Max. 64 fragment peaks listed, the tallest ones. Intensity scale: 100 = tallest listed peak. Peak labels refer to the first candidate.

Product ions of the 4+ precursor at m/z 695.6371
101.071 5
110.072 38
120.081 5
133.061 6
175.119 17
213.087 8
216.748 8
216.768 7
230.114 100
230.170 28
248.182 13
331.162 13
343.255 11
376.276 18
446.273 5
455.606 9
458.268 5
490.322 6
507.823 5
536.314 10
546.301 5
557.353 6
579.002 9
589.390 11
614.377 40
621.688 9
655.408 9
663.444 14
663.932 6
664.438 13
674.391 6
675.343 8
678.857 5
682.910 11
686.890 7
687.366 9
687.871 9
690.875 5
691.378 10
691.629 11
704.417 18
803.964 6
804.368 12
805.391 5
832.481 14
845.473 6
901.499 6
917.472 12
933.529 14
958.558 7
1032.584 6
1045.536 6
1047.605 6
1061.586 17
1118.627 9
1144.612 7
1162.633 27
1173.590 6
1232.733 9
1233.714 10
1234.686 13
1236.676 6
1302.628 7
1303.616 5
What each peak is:
175.119: y1
546.301: y5
675.343: y6
917.472: y8
1045.536: y9
1173.590: y10
1302.628: y11
507.823: b5^2+
557.353: b6^2+
614.377: b7^2+
682.910: b8^2+
455.606: b8^3+
803.964: b10^2+
536.314: b10^3+
579.002: b11^3+
621.688: b12^3+
674.391: b8-NH3^2+
1144.612: b16-NH3^2+
691.378: prec-NH3^4+
101.071: immonium Q
110.072: immonium H
230.170: tag ion
691.629: prec-NH3^4+ isotope
Assignment: [TMT6plex]-K[TMT6plex]QVAEVNHLEQQLEEANSVR 0.99
Mass error: +5.9 ppm
Share of listed intensity explained: 36%
Bonds covered: 11 of 19
Organism: Rattus norvegicus
Neutral mass: 2778.519 Da
Order not fixed by the main ion series: K1-E5, L13-E14, A16-V19

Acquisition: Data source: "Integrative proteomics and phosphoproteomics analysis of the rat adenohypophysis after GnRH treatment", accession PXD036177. Sample organism: Rattus norvegicus. Sample details: material: adenohypophysis; multiplexed conditions: negative control and GnRH (gonadorelin) treated. Protease for the digest: trypsin. Instrument used: Q Exactive HF. Fragmentation used: HCD.